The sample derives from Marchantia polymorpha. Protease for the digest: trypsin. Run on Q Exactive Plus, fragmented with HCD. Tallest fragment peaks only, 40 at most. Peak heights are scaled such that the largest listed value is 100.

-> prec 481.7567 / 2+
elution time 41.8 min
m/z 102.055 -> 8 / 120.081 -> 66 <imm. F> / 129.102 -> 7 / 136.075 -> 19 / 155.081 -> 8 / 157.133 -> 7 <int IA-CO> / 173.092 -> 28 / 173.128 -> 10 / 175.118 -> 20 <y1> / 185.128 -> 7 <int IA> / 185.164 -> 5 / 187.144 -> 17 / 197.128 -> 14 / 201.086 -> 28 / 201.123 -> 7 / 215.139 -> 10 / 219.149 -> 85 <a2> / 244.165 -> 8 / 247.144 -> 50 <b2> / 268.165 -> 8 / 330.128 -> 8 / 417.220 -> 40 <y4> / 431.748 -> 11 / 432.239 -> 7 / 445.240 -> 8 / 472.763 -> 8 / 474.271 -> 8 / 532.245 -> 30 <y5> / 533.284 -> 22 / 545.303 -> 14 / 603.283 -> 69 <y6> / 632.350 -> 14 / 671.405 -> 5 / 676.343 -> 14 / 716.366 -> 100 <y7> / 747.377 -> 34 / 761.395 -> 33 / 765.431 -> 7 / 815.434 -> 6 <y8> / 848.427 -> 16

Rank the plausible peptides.
FVIADGQGR, very strong, 99%

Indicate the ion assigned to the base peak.
m/z 716.366 = y7; the last 7 residues (IADGQGR), charge 1+.